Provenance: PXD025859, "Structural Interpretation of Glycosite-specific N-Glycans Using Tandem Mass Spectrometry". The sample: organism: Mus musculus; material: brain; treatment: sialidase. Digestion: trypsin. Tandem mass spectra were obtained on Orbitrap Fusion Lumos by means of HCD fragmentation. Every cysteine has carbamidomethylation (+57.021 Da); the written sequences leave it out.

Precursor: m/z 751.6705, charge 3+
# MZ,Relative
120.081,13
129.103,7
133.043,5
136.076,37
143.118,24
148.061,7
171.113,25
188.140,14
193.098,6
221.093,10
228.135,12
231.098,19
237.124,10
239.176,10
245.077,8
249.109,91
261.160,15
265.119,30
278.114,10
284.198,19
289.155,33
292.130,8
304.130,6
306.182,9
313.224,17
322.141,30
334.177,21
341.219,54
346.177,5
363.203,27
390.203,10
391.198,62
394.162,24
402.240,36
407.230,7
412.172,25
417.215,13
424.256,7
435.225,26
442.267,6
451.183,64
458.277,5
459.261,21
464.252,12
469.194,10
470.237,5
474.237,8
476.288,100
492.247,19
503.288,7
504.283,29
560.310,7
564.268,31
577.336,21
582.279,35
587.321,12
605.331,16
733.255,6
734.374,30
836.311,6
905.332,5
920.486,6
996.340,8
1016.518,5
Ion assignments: 470.237 (y5); 1016.518 (y10); 836.311 (b7); 996.340 (b8); 228.135 (y3-H2O); 564.268 (y11-NH3^2); 120.081 (imm(F)); 133.043 (imm(C(cam)))
Possible peptides:
* KESESCDCLQGFQLTHSLGG, probability 60%